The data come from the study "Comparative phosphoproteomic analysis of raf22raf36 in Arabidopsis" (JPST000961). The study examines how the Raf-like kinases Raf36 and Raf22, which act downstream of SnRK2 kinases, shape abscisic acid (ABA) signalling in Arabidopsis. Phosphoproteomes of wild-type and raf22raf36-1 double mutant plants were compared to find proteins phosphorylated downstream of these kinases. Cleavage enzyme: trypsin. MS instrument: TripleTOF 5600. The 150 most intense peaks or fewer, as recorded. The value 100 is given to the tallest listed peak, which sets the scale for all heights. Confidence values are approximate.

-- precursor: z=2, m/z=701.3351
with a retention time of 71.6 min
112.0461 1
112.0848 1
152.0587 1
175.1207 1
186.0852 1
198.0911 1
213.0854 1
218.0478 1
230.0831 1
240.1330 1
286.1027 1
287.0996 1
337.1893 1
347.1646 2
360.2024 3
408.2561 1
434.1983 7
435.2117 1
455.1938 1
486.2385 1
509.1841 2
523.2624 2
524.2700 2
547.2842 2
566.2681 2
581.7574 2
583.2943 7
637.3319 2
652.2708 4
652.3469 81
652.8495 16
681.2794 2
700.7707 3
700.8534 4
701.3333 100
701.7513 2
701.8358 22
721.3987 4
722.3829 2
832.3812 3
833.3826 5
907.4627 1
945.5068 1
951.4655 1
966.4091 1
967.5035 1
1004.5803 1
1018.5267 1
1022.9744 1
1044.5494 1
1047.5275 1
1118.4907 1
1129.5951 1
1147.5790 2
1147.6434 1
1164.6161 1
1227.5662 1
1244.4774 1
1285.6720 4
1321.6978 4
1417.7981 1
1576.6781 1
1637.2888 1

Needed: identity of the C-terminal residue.
Arginine [R].

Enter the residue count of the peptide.
Its length is 13 residues.

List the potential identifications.
[Gln->pyro-Glu]-QKPVERPGS[Phospho]GAGR, 0.99

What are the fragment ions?
175.1207 y1, 240.1330 b2, 337.1893 b3, 360.2024 y4, 486.2385 y6-H3PO4, 509.1841 y5-H2O, 547.2842 b5-H2O, 583.2943 y7-H3PO4, 652.3469 precursor-H3PO4++, 652.8495 precursor-H3PO4++ 13C, 681.2794 y7, 721.3987 b6, 966.4091 y9, 967.5035 y10-H3PO4, 1129.5951 b12-H3PO4, 1227.5662 b12

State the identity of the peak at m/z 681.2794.
It is y7 at m/z 681.2794: the last 7 residues (PGSGAGR), charge 1+.